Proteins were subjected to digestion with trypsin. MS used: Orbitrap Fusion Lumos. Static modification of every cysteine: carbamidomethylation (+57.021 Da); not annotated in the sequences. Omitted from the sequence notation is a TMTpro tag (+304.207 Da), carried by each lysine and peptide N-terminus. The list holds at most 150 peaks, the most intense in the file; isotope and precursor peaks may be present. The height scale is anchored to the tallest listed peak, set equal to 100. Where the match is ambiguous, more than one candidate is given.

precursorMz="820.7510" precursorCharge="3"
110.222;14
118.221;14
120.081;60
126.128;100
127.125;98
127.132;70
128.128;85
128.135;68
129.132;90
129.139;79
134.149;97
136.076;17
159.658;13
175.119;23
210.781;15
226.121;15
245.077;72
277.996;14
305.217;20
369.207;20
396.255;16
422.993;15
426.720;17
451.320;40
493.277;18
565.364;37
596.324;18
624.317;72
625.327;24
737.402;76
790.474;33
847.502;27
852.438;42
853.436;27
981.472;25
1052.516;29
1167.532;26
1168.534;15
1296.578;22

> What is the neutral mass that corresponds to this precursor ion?
The m/z less the proton mass (1.00728), all multiplied by 3, is 2459.231 Da.

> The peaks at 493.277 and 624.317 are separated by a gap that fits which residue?
For a gap of 131.040, the match is methionine (M), with residue mass 131.040.

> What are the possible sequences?
- GMMIDEADEFVAGPQNK (0.99)

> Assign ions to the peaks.
120.081  imm F
126.128  tag reporter
127.125  tag reporter
127.132  tag reporter
128.128  tag reporter
128.135  tag reporter
129.132  tag reporter
129.139  tag reporter
134.149  tag reporter
245.077  int(DE)
305.217  tag ion
451.320  y1
493.277  b2
565.364  y2
596.324  a3
624.317  b3
737.402  b4
790.474  y4
847.502  y5
981.472  b6
1052.516  b7
1167.532  b8
1168.534  b8 iso1
1296.578  b9

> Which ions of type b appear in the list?
b2, b3, b4, b6, b7, b8 and b9.

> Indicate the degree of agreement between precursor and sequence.
The theoretical value, m/z 820.7513, yields a relative error of -0.4 ppm.

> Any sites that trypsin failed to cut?
Missed cleavages: none.